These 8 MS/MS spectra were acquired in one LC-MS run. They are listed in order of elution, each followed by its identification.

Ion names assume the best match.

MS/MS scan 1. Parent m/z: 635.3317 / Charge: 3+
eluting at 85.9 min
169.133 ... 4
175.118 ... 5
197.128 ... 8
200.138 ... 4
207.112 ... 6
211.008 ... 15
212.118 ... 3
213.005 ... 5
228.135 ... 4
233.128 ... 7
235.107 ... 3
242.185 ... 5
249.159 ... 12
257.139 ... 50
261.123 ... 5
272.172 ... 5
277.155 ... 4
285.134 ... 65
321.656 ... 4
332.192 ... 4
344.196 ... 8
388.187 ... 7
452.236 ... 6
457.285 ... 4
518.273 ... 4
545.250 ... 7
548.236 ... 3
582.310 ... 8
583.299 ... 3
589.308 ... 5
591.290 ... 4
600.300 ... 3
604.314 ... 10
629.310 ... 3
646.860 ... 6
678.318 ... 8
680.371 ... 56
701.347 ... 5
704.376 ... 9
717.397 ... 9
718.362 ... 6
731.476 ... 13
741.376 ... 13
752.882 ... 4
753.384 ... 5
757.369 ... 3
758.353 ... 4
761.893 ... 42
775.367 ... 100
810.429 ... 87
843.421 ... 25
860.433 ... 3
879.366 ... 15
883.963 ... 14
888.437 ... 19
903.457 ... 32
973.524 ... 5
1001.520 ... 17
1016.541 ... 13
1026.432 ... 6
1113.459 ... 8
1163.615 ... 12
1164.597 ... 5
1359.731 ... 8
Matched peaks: {"y1 +R": 175.118, "y7": 678.318, "y8 +P": 775.367, "y8(2+)": 388.187, "y9 +K": 903.457, "y9(2+)": 452.236, "y10 +I": 1016.541, "y11 +F": 1163.615, "y11(2+)": 582.310, "y13 +PV": 1359.731, "y13(2+)": 680.371, "y15(2+) +PY": 810.429, "y16(2+) +F": 883.963, "b2 +HF": 285.134, "b4 +PY": 545.250, "b5(2+) +P": 321.656, "b6 +V": 741.376, "b7 +F": 888.437, "b8 +I": 1001.520, "y14-NH3(2+)": 753.384, "a2": 257.139, "a8": 973.524, "int. PV-CO": 169.133, "int. PV": 197.128, "int. PY-CO": 233.128, "int. IK": 242.185, "int. PY": 261.123, "int. PVF": 344.196, "int. PYPVF": 604.314, "int. PYPVFI": 717.397}
Suggested sequence: HFPYPVFIKPSNAGSSR, probability 99%
Calculated monoisotopic mass: 1902.9741 Da
Explained intensity: 70%
Bond coverage: 10 of 16

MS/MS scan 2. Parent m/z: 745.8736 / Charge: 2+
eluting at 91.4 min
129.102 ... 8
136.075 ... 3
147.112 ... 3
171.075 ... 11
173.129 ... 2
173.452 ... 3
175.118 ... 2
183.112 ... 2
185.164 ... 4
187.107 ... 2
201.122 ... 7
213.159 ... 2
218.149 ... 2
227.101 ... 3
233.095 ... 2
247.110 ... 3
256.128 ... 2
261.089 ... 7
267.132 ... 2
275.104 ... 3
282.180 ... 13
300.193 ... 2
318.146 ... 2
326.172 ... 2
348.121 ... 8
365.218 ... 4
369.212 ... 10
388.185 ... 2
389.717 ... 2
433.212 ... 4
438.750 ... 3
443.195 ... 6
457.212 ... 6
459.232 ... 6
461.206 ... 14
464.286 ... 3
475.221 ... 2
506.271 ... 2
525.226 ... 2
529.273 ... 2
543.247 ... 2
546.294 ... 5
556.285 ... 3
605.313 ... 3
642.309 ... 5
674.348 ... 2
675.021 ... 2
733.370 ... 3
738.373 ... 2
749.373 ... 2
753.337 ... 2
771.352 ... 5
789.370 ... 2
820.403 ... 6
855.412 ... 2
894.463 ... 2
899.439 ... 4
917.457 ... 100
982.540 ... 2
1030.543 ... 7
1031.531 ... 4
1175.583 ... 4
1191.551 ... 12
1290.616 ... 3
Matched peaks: {"y1 +K": 147.112, "y5": 605.313, "y7 +GA": 733.370, "y8 +S": 820.403, "y9 +P": 917.457, "y9(2+)": 459.232, "y10 +I": 1030.543, "y11 +C[+58.0055]": 1191.551, "y12 +V": 1290.616, "b2 +IS": 201.122, "b3 +V": 300.193, "b4 +C[+58.0055]": 461.206, "y1-H2O": 129.102, "y9-H2O": 899.439, "b2-H2O": 183.112, "b3-H2O": 282.180, "b4-H2O": 443.195, "b5-H2O": 556.285, "a2": 173.129, "a4": 433.212, "int. SV": 187.107, "int. VC[+58.0055]-CO": 233.095, "int. C[+58.0055]I-CO": 247.110, "int. VC[+58.0055]": 261.089, "int. C[+58.0055]I": 275.104, "int. SVC[+58.0055]": 348.121}
Suggested sequence: ISVC[+58.0055]IPSGATEVEK, probability 90%

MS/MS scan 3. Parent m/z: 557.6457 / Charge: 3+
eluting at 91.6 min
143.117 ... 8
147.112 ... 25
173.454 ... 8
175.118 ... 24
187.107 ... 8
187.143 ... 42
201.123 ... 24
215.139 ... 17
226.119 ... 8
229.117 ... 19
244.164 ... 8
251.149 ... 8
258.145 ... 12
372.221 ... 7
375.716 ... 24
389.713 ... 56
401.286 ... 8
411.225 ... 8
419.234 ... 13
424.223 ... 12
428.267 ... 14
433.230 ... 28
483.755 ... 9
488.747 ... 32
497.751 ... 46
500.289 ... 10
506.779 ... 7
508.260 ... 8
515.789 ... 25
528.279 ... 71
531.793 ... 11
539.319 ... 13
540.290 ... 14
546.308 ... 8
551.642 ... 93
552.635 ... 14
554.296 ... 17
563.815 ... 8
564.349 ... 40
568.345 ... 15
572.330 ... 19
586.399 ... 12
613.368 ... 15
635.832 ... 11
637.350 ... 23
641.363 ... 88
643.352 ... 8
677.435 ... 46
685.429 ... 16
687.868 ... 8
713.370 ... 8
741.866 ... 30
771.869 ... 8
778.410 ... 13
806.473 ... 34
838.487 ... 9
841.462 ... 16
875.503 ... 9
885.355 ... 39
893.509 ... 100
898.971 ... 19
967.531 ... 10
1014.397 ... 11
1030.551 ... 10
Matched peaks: {"y1 +R": 175.118, "y3 +LL": 401.286, "y4 +Y": 564.349, "y5 +I": 677.435, "y6 +E": 806.473, "y7 +S": 893.509, "y8(2+) +H": 515.789, "y9(2+) +L": 572.330, "b4": 528.279, "b5 +L": 641.363, "b6 +H": 778.410, "b6(2+)": 389.713, "b7(2+) +S": 433.230, "b8(2+) +E": 497.751, "b9(2+) +I": 554.296, "b10(2+) +Y": 635.832, "y7-H2O": 875.503, "y8-H2O(2+)": 506.779, "y9-NH3(2+)": 563.815, "b7-H2O(2+)": 424.223, "b8-H2O(2+)": 488.747, "a5": 613.368, "precursor-H2O(3+)": 551.642, "int. LH": 251.149}
Suggested sequence: RLEELHSEIYLLR, probability 99%
Calculated monoisotopic mass: 1669.9152 Da
Explained intensity: 59%
Bond coverage: 8 of 12
Species: [Clostridium] asparagiforme

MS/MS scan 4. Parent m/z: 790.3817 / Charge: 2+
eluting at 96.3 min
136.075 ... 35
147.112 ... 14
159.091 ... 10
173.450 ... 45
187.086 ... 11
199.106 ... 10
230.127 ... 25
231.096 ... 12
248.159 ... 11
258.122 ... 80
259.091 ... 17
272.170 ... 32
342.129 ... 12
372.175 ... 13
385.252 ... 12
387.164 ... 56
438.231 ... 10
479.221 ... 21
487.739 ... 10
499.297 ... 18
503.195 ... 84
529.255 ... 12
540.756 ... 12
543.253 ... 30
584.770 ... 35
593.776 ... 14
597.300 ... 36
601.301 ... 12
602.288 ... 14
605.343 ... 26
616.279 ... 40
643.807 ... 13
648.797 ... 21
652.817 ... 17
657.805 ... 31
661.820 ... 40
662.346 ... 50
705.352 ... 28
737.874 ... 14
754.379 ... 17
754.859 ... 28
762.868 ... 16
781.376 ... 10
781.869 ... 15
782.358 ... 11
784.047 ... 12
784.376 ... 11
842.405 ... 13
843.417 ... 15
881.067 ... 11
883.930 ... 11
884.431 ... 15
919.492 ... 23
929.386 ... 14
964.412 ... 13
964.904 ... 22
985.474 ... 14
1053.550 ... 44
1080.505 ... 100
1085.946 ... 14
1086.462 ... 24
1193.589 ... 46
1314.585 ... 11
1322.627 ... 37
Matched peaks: {"y2 +PR": 272.170, "y3 +L": 385.252, "y4 +N": 499.297, "y7 +EKY": 919.492, "y8 +C[+58.0055]": 1080.505, "y8(2+)": 540.756, "y9 +I": 1193.589, "y9(2+)": 597.300, "y10 +E": 1322.627, "y10(2+)": 661.820, "y11(2+) +W": 754.859, "b2 +AW": 258.122, "b3 +E": 387.164, "y10-H2O(2+)": 652.817, "a2": 230.127, "precursor-H2O(2+)": 781.376, "precursor-NH3(2+)": 781.869, "imm(Y)": 136.075, "imm(W)": 159.091}
Suggested sequence: AWEIC[+58.0055]EKYNLPR, probability 90%
Species: [Clostridium] asparagiforme

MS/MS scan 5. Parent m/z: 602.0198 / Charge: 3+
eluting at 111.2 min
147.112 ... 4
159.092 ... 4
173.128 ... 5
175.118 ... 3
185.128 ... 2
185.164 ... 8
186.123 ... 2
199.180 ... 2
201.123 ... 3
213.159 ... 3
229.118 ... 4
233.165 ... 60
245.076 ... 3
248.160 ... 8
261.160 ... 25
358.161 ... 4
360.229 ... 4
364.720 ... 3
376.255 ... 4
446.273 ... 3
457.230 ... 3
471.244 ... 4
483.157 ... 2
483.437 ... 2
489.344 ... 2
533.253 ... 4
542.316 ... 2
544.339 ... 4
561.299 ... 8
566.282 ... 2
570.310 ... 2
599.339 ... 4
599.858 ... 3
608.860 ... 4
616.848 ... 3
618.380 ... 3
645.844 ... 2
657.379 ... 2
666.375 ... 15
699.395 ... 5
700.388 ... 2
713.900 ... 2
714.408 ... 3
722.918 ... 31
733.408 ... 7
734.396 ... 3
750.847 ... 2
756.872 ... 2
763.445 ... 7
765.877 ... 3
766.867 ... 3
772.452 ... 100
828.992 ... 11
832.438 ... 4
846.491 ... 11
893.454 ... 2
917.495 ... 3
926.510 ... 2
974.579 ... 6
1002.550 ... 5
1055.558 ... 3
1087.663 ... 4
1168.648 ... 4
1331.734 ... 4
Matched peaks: {"y1 +K": 147.112, "y2 +T": 248.160, "y3 +K": 376.255, "y4 +I": 489.344, "y5 +E": 618.380, "y6 +D": 733.408, "y7 +L": 846.491, "y8 +K": 974.579, "y9 +L": 1087.663, "y9(2+)": 544.339, "y10(2+) +E": 608.860, "y11 +D": 1331.734, "y11(2+)": 666.375, "y12(2+) +L": 722.918, "y13(2+) +V": 772.452, "y14(2+) +I": 828.992, "b2 +FI": 261.160, "b3 +V": 360.229, "y10-H2O(2+)": 599.858, "y12-NH3(2+)": 714.408, "y13-H2O(2+)": 763.445, "b10-H2O": 1168.648, "a2": 233.165, "int. IV-CO": 185.164, "int. LD-CO": 201.123, "int. IV": 213.159, "int. LD": 229.118, "int. DE": 245.076, "int. LDE": 358.161, "int. VLDE": 457.230, "int. LDEL": 471.244}
Suggested sequence: FIVLDELKLDEIKTK, probability 99%
Calculated monoisotopic mass: 1803.0394 Da
Explained intensity: 78%
Bond coverage: 14 of 14
Species: Enterocloster citroniae

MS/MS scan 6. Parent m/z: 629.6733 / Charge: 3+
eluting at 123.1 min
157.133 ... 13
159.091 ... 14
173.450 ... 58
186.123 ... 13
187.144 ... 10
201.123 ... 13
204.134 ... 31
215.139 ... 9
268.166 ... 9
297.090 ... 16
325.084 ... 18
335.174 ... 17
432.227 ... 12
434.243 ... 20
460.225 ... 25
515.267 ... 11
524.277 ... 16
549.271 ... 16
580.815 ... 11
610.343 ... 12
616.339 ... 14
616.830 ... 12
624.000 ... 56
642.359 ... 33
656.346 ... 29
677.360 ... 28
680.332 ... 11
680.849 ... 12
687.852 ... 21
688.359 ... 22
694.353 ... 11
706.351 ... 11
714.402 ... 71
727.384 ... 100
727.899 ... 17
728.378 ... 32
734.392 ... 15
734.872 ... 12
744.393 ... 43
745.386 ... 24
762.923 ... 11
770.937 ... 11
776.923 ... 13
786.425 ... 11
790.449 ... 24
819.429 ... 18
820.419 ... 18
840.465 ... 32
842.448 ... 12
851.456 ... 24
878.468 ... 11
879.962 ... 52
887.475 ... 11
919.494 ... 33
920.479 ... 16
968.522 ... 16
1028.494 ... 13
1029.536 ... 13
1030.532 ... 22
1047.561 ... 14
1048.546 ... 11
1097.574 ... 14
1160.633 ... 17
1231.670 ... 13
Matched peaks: {"y2 +GK": 204.134, "y3 +M": 335.174, "y4 +V": 434.243, "y5 +D": 549.271, "y6 +K": 677.360, "y7 +L": 790.449, "y8 +E": 919.494, "y9 +Q": 1047.561, "y9(2+)": 524.277, "y10 +L": 1160.633, "y10(2+)": 580.815, "y11 +A": 1231.670, "y11(2+)": 616.339, "y13(2+) +PV": 714.402, "y14(2+) +L": 770.937, "y15(2+) +C[+58.0055]": 851.456, "y16(2+) +G": 879.962, "b2 +KG": 186.123, "b4 +C[+58.0055]L": 460.225, "b6 +PV": 656.346, "b7 +A": 727.384, "b8 +L": 840.465, "b9 +Q": 968.522, "b10 +E": 1097.574, "b14(2+)": 776.923, "b15(2+) +M": 842.448, "y9-H2O": 1029.536, "y9-NH3": 1030.532, "y9-H2O(2+)": 515.267, "a4": 432.227, "precursor-NH3(3+)": 624.000, "int. PVA": 268.166}
Suggested sequence: KGC[+58.0055]LPVALQELKDVMGK, probability 90%
Species: [Clostridium] asparagiforme

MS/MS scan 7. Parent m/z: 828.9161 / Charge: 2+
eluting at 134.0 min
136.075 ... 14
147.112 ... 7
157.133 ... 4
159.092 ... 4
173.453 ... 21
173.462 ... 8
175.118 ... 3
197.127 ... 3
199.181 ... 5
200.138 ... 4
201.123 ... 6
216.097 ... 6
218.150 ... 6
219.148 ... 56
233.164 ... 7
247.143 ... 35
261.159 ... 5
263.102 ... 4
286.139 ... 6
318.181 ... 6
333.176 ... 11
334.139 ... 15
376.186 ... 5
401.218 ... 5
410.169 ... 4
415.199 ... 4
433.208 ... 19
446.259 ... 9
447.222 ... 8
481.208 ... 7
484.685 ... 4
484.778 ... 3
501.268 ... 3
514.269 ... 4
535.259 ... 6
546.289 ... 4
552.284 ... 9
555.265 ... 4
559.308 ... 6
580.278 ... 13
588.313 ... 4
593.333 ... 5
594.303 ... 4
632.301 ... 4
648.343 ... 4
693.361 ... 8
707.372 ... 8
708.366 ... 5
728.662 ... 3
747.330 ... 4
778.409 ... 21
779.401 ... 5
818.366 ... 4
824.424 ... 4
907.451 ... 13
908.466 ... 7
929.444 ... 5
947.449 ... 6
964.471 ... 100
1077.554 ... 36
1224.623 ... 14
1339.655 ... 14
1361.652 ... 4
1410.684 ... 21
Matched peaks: {"y1 +K": 147.112, "y2 +A": 218.150, "y3 +D": 333.176, "y4 +L": 446.259, "y5 +F": 593.333, "y6 +N": 707.372, "y7 +A": 778.409, "y8 +E": 907.451, "y9 +G": 964.471, "y10 +I": 1077.554, "y11 +F": 1224.623, "y12 +D": 1339.655, "y13 +A": 1410.684, "b2 +FV": 247.143, "b3 +A": 318.181, "b4 +D": 433.208, "b5 +F": 580.278, "b6 +I": 693.361, "y2-H2O": 200.138, "y2-NH3": 201.123, "y9-NH3": 947.449, "b4-H2O": 415.199, "a2": 219.148, "a5": 552.284, "int. FI-CO": 233.164, "int. FI": 261.159, "int. DF": 263.102, "int. VAD": 286.139, "int. ADF": 334.139, "int. DFI": 376.186, "int. ADFI": 447.222}
Suggested sequence: FVADFIGEANFLDAK, probability 99%
Calculated monoisotopic mass: 1655.8195 Da
Explained intensity: 73%
Bond coverage: 13 of 14

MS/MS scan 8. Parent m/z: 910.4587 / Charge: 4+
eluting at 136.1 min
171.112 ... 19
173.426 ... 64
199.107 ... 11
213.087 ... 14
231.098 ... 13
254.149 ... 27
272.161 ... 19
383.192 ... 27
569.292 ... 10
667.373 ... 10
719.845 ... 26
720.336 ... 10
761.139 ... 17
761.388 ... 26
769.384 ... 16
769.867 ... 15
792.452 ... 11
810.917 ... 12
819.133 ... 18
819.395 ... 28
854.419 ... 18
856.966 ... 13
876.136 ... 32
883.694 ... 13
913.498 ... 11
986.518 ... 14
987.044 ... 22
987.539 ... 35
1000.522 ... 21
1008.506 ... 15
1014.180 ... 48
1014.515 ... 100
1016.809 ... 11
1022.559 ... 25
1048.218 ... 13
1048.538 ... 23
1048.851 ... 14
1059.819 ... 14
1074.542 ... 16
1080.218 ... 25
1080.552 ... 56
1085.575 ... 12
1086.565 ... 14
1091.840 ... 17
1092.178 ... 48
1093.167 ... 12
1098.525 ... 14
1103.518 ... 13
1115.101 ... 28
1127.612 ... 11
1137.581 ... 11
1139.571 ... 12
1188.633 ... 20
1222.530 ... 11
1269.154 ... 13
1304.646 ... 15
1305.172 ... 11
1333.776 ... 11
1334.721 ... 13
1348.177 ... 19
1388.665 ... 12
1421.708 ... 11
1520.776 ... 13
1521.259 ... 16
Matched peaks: {"y11(2+)": 667.373, "y13(2+) +LH": 792.452, "y14(2+) +E": 856.966, "y15(2+) +L": 913.498, "y16(2+) +F": 987.044, "y17(2+) +A": 1022.559, "y19(2+) +GQ": 1115.101, "y20(2+) +F": 1188.633, "y21(2+) +C[+58.0055]": 1269.154, "y22(2+) +A": 1304.646, "y23(2+) +S": 1348.177, "y24(2+) +F": 1421.708, "y26(2+) +PT": 1520.776, "y26(3+)": 1014.180, "y28(3+) +PT": 1080.218, "b2 +GI": 171.112, "b3 +T": 272.161, "b3-H2O": 254.149, "b4-H2O": 383.192, "y16(2+)+i": 987.539, "y26(3+)+i": 1014.515, "y28(3+)+i": 1080.552}
Suggested sequence: GITEPTPTFSAC[+58.0055]FGQAFLELHPTKYAEELVKR, probability 90%

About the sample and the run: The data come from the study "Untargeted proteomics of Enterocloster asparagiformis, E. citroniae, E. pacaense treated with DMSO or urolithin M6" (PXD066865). Anaerobic cultures treated 4 h with 50 µM urolithin M6 or DMSO; cells pelleted, PBS-washed, sonicated in Tris/NaCl lysis buffer with protease inhibitors; soluble proteins analysed by untargeted LC-MS/MS on an Orbitrap Fusion. Recorded for this sample: material: cell lysate; treatment: vehicle (DMSO); time: 4 h. The proteins were cleaved with trypsin. Mass spectrometer: Orbitrap Fusion.